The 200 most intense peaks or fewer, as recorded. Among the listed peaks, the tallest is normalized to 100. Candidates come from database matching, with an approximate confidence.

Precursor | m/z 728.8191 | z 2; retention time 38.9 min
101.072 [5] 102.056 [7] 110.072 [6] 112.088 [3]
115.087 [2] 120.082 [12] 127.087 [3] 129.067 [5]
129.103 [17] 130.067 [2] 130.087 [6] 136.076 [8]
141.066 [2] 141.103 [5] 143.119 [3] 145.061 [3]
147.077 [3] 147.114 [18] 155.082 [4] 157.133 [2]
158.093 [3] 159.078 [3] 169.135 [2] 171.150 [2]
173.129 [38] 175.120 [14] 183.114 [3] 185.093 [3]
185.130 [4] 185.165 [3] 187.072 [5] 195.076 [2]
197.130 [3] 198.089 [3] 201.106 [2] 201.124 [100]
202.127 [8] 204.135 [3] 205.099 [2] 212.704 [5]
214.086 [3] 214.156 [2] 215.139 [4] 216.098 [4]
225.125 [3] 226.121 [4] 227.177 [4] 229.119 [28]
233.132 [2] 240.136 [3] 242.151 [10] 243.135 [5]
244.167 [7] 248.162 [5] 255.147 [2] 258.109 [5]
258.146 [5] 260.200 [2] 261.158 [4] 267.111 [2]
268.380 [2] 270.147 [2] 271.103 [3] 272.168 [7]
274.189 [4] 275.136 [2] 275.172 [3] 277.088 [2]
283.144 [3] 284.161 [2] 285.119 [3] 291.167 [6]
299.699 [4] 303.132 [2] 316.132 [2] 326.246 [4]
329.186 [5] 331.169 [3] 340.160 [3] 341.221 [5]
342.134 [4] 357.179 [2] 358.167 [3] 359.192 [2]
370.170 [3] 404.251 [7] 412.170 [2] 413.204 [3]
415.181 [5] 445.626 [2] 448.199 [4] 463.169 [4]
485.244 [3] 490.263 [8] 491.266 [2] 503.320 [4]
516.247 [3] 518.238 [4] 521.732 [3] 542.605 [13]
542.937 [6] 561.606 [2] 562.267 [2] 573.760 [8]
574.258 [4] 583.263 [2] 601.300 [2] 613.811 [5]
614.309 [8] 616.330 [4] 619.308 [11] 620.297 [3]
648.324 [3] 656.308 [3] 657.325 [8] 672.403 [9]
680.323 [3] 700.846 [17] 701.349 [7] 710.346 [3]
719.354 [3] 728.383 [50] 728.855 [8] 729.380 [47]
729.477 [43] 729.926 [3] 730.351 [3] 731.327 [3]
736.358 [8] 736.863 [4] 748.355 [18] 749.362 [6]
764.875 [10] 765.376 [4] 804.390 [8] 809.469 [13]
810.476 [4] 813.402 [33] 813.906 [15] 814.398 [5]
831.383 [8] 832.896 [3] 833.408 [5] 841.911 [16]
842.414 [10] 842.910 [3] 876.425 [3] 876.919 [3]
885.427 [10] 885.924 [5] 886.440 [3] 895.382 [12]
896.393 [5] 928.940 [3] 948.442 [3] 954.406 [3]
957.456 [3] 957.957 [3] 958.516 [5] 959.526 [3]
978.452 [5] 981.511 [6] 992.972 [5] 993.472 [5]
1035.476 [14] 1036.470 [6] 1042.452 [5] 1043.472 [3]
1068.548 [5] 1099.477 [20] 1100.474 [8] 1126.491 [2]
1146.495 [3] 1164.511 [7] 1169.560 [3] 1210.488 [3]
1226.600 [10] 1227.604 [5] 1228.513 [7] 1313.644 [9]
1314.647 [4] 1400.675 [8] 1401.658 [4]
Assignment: DIEGFM[+15.9949]EENQTK, 0.99
Modified residues: oxidation on M6
Calculated monoisotopic mass: 1455.6188 Da
Mass error: +3.3 ppm
Intensity explained: 29%
Cleavages seen: 9 of 11
Protein match: Microtubule-actin cross-linking factor 1, isoforms 1/2/3/4/5 (MACF1, Q9UPN3)
Position in protein: 3679-3690
Measured neutral mass: 1455.624 Da
Residues whose order the peaks leave open: D1-I2, N9-Q10
Fragment assignments: y1 = 147.114, y2 = 248.162, y4 = 490.263, y5 = 619.308, y6 = 748.355, y7 = 895.382, y7^2 = 448.199, y8 = 1042.452, y8^2 = 521.732, y9 = 1099.477, y10 = 1228.513, b2 = 229.119, b3 = 358.167, b4 = 415.181, y1-H2O = 129.103, y1-NH3 = 130.087, y3-NH3 = 359.192, y5-H2O = 601.300, y6-NH3 = 731.327, y7-CH4SO = 831.383, y8-CH4SO = 978.452, y9-CH4SO = 1035.476, y10-H2O = 1210.488, a2 = 201.124, imm. Q = 101.072, imm. E = 102.056, imm. F = 120.082, a2 M+1 = 202.127, y4 M+1 = 491.266, y6 M+1 = 749.362, y9 M+1 = 1100.474

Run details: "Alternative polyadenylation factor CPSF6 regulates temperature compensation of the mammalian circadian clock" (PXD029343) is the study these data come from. The sample was obtained from Homo sapiens. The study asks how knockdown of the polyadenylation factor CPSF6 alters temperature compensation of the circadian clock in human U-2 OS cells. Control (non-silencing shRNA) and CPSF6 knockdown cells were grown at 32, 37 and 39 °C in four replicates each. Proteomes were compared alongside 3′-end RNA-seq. Conditions of this sample: strain: U-2 OS; material: cells. enzyme=trypsin. Fragmentation by HCD; spectra measured on Q Exactive HF.